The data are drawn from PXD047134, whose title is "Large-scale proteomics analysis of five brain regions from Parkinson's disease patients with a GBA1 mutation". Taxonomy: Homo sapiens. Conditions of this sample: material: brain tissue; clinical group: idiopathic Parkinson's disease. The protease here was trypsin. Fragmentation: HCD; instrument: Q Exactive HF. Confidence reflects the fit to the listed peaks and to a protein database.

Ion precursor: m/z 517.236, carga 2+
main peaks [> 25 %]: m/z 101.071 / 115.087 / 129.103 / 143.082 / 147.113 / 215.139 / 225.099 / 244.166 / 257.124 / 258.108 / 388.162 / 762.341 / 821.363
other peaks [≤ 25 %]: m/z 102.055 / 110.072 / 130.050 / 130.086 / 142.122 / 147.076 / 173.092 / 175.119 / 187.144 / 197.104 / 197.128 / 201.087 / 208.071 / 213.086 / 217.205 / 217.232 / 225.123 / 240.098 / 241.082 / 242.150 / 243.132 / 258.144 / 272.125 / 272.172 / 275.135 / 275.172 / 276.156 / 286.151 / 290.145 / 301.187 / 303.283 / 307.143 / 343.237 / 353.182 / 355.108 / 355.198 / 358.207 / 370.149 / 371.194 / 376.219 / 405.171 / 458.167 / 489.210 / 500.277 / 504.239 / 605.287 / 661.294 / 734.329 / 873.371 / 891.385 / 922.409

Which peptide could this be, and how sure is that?
AAETC[Carbamidomethyl]QEPK (confidence 99%)

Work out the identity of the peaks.
ion	m/z
y1	147.113
y2	244.166
y5	661.294
y6	762.341
y7	891.385
b2	143.082
b3	272.125
y1-H2O	129.103
y1-NH3	130.086
y3-H2O	355.198
y7-H2O	873.371
a2	115.087
imm(Q)	101.071
imm(E)	102.055